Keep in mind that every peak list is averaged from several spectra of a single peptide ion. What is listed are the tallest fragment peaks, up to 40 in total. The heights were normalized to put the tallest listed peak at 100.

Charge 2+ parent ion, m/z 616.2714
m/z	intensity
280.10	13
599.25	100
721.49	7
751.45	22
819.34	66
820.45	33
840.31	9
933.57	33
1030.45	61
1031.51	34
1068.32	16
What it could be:
  NSIS[+79.9663]FNDNIK - 55%
Peak assignments: {"819.34": "y7-H3PO4", "1030.45": "y8", "1031.51": "y8 isotope", "820.45": "y7-H3PO4 isotope", "1068.32": "b9-NH3", "840.31": "b7-H2O"}

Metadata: Organism: Plasmodium falciparum. Fragmentation was done with CID. MS2 resolution: low (0.5 m/z tolerance).